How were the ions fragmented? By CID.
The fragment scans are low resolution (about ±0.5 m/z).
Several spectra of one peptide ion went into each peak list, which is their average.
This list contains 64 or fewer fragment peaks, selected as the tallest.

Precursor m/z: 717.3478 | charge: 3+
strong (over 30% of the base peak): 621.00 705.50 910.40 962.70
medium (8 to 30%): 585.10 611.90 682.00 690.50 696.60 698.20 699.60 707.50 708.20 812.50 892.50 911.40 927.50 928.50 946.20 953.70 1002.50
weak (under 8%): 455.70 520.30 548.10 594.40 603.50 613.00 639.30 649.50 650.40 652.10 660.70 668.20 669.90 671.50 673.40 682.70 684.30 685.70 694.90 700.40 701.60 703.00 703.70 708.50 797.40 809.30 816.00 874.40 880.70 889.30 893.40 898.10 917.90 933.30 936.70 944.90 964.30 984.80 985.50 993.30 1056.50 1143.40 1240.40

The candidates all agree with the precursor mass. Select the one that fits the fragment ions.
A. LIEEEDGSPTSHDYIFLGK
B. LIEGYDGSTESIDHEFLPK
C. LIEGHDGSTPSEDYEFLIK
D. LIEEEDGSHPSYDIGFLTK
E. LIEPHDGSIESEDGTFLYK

C = LIEGHDGSTPSEDYEFLIK.

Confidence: 0.99
Peak annotations: y(4) (520.30), y(10)^2 (621.00), y(5) (649.50), y(5) iso1 (650.40), b(13)^2 (669.90), y(11)^2 (671.50), b(8) (809.30), y(6) (812.50), b(15)^2 (816.00), b(9)-18 (892.50), b(9)-18 iso1 (893.40), y(16)^2 (898.10), b(9) (910.40), b(9) iso1 (911.40), y(7) (927.50), y(7) iso1 (928.50), b(17)^2 (946.20), y(17)-18^2 (953.70), y(17)^2 (962.70), b(18)^2 (1002.50), y(8) (1056.50)